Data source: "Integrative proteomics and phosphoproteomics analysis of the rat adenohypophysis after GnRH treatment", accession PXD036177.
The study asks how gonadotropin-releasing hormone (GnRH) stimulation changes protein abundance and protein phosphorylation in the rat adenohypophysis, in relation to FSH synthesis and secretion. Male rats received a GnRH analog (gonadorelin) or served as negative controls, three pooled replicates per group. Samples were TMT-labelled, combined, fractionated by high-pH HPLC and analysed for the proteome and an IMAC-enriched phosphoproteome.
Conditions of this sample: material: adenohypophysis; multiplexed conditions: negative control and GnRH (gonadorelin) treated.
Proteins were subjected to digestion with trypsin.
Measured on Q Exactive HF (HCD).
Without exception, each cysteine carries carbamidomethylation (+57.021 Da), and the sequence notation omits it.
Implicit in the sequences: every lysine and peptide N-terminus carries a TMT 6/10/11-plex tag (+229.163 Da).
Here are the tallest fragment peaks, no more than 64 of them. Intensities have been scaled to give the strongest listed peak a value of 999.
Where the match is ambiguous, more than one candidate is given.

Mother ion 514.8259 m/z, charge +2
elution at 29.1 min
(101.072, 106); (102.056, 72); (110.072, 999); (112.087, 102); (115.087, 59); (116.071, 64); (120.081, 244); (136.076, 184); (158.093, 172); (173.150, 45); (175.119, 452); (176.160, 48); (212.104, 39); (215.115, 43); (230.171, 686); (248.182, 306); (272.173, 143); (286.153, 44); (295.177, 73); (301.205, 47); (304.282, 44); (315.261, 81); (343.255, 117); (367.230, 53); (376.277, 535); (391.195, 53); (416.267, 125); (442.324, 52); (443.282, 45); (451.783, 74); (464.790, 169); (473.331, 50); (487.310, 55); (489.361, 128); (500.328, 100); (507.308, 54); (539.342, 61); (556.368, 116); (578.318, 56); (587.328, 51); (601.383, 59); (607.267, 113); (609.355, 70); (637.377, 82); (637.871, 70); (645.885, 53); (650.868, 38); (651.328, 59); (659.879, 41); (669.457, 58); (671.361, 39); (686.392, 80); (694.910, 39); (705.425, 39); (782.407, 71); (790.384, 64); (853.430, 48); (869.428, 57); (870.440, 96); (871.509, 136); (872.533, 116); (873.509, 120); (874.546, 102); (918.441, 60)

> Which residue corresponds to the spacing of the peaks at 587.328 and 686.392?
Gap 99.064: valine (V), residue mass 99.068.

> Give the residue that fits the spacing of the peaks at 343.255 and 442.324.
Peak-to-peak difference 99.069; matches valine (V), residue mass 99.068.

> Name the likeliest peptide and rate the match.
IVNLQGR - 95%

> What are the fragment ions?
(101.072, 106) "immonium Q"; (102.056, 72) "none"; (110.072, 999) "none"; (112.087, 102) "immonium R-NH3"; (115.087, 59) "none"; (116.071, 64) "none"; (120.081, 244) "none"; (136.076, 184) "none"; (158.093, 172) "y1-NH3"; (173.150, 45) "none"; (175.119, 452) "y1"; (176.160, 48) "none"; (212.104, 39) "none"; (215.115, 43) "y2-NH3"; (230.171, 686) "whole tag"; (248.182, 306) "none"; (272.173, 143) "none"; (286.153, 44) "none"; (295.177, 73) "none"; (301.205, 47) "none"; (304.282, 44) "none"; (315.261, 81) "a1"; (343.255, 117) "b1"; (367.230, 53) "none"; (376.277, 535) "none"; (391.195, 53) "none"; (416.267, 125) "none"; (442.324, 52) "b2"; (443.282, 45) "none"; (451.783, 74) "none"; (464.790, 169) "none"; (473.331, 50) "none"; (487.310, 55) "none"; (489.361, 128) "none"; (500.328, 100) "none"; (507.308, 54) "none"; (539.342, 61) "b3-NH3"; (556.368, 116) "b3"; (578.318, 56) "none"; (587.328, 51) "y5"; (601.383, 59) "none"; (607.267, 113) "none"; (609.355, 70) "none"; (637.377, 82) "none"; (637.871, 70) "none"; (645.885, 53) "none"; (650.868, 38) "none"; (651.328, 59) "none"; (659.879, 41) "none"; (669.457, 58) "b4"; (671.361, 39) "none"; (686.392, 80) "y6"; (694.910, 39) "none"; (705.425, 39) "none"; (782.407, 71) "none"; (790.384, 64) "none"; (853.430, 48) "none"; (869.428, 57) "none"; (870.440, 96) "none"; (871.509, 136) "none"; (872.533, 116) "none"; (873.509, 120) "none"; (874.546, 102) "none"; (918.441, 60) "none"

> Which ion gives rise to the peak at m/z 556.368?
The signal at m/z 556.368 is annotated b3: the first 3 residues (IVN), charge 1+.

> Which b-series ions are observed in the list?
b1, b2, b3 and b4.